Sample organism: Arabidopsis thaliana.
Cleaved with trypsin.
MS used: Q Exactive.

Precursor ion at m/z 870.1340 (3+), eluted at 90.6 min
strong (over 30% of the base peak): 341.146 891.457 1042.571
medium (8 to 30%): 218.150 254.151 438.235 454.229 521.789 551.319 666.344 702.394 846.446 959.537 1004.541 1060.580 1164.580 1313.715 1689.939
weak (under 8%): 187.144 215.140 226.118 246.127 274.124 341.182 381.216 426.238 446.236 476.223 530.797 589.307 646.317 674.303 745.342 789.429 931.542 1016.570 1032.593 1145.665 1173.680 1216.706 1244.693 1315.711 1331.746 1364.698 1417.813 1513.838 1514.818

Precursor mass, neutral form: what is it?
2607.380 Da [(m/z − 1.00728) × 3].

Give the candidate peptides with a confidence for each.
FRGDLISGLTIASLC[+57.0215]IPQDIGYAK (confidence 99%)

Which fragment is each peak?
187.144: int. LT-CO; 215.140: int. LT; 218.150: y2+; 226.118: int. PQ; 246.127: int. LC[+57.0215]-CO; 274.124: int. LC[+57.0215]; 341.146: int. PQD; 381.216: y3+; 438.235: y4+; 446.236: y8++; 454.229: int. IPQD; 476.223: b4+; 521.789: b10-H2O++; 530.797: b10++; 551.319: y5+; 589.307: b5+; 666.344: y6+; 702.394: b6+; 789.429: b7+; 846.446: b8+; 891.457: y8+; 931.542: a9+; 959.537: b9+; 1004.541: y9+; 1042.571: b10-H2O+; 1060.580: b10+; 1145.665: a11+; 1164.580: y10+; 1173.680: b11+; 1216.706: a12+; 1244.693: b12+; 1313.715: b13-H2O+; 1331.746: b13+; 1364.698: y12+

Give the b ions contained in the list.
b4, b5, b6, b7, b8, b9, b10, b11, b12 and b13.

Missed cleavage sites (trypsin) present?
1, C-terminal to R2.

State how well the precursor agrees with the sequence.
The theoretical m/z is 870.1316, which gives an error of +2.7 ppm.